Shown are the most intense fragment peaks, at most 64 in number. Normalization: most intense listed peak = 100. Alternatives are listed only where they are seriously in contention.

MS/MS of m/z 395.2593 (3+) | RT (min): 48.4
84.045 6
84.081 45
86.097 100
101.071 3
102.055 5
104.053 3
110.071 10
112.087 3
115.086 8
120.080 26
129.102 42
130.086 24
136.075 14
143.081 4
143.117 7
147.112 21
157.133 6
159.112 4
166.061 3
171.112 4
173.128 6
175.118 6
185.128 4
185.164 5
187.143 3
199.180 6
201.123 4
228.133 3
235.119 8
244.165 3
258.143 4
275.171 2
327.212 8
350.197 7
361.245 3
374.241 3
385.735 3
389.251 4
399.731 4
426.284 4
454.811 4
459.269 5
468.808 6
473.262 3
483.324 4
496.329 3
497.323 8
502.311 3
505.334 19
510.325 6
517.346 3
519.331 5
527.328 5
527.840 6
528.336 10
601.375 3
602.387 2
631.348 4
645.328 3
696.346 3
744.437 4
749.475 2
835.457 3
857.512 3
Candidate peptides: {"LGRLGRILGTK": "very high"}
Mods: none; Formula: C52H98N18O13; Precursor mass error: -0.0 ppm; Share of listed intensity explained: 54%; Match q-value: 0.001; Measured neutral mass: 1182.756 Da; Order not fixed by the main ion series: L1-G2, L4-G5, R6-G9
Annotation:
Imm-K-NH3: 84.081
Imm-L/I: 86.097
Imm-R-NH3: 112.087
y1-H2O: 129.102
y1-NH3: 130.086
a2: 143.117
y1: 147.112
b2: 171.112
y4-NH3++: 201.123
b3: 327.212
parent-H2O+++: 389.251
b9++: 468.808
b5: 497.323
b10-H2O++: 510.325
b10++: 519.331
y10-NH3++: 527.328
b7-NH3: 749.475

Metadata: The proteins underwent trypsin digestion. The spectra come from Q Exactive Plus, and fragmentation was by HCD.